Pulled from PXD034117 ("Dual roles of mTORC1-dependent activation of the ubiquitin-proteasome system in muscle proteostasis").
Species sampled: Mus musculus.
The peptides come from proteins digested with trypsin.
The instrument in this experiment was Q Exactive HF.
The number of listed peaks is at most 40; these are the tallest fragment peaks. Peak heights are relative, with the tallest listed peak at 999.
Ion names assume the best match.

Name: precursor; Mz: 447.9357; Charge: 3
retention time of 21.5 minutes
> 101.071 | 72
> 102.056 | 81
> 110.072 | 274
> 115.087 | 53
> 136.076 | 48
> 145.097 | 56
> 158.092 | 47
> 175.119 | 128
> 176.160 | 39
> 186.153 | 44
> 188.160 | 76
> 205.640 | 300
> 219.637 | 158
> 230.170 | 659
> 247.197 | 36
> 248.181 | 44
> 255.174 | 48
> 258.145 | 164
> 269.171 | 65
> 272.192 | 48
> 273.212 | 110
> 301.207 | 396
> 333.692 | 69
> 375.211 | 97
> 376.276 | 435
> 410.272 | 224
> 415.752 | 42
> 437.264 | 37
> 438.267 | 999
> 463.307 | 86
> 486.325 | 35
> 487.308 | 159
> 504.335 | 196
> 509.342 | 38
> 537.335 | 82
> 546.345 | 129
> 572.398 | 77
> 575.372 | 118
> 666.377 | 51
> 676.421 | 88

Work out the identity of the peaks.
y1 +K(+229.16) 376.276; y2 +Q 504.335; y3 +A 575.372; y4 +T 676.421; b1 +(+229.16)-A 301.207; b2 +H 438.267; b2++ 219.637; b3 +V 537.335; b3++ 269.171; b4 +E 666.377; b4++ 333.692; y2-H2O 486.325; y2-NH3 487.308; b5-H2O++ 375.211; a1 273.212; a2 410.272; a3 509.342; imm(Q) 101.071; imm(E) 102.056; imm(H) 110.072; tag ion 230.170

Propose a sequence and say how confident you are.
(+229.16)-AHVETAQK(+229.16) (0.99)

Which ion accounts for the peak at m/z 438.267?
Identity of m/z 438.267: b2 - the first 2 residues (AH), charge 1+.

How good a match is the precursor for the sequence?
Calculated m/z 447.9345 implies an error of +2.6 ppm.

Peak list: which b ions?
b1, b2, b3 and b4.

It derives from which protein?
Leucine-rich repeat-containing protein 57 (Lrrc57, Q9D1G5), residues 8 to 15.